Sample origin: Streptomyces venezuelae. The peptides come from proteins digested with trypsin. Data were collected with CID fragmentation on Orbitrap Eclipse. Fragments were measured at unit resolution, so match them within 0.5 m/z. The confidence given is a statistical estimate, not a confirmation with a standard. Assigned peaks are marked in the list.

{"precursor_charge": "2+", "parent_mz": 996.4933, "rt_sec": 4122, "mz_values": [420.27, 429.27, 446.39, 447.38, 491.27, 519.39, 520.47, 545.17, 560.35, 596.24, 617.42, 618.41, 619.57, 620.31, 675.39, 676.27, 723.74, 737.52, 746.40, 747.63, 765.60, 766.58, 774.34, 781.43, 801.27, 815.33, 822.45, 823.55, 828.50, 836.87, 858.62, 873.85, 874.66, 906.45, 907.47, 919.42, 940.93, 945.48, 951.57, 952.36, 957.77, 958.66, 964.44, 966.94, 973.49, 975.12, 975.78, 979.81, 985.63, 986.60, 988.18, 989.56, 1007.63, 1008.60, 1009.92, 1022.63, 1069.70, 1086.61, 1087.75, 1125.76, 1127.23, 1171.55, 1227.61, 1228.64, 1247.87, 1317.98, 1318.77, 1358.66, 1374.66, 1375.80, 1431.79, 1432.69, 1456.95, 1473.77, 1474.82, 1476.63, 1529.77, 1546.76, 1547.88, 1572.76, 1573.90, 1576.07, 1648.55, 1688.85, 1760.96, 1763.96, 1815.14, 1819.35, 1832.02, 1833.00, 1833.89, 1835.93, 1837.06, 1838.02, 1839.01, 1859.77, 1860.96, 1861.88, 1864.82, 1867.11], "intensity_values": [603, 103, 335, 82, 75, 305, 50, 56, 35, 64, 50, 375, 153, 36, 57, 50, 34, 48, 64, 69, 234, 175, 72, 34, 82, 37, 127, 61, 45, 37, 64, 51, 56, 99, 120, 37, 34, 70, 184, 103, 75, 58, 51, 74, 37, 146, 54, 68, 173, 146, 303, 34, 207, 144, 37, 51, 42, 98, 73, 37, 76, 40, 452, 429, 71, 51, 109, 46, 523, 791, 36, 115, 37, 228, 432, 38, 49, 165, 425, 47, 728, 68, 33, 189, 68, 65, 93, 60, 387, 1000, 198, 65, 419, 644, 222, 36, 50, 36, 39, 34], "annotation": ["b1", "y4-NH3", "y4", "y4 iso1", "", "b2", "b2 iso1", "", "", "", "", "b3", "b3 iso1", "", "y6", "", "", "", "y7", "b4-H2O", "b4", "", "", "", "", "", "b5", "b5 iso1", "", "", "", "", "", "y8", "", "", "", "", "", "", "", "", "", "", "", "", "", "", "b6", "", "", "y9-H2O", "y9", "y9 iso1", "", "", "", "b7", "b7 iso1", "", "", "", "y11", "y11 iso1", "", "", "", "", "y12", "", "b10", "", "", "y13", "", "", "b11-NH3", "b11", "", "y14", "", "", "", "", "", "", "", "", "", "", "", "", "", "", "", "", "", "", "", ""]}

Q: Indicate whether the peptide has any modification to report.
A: Yes, the peptide bears a TMTpro tag on the N-terminus and carbamidomethylation on C8.

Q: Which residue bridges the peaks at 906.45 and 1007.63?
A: A difference of 101.18 is observed; it matches threonine (T), residue mass 101.05.

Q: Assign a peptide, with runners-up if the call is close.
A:
1) (+304.21)-DVVFGYTC(+57.02)ANDVTAR (very strong, 99%)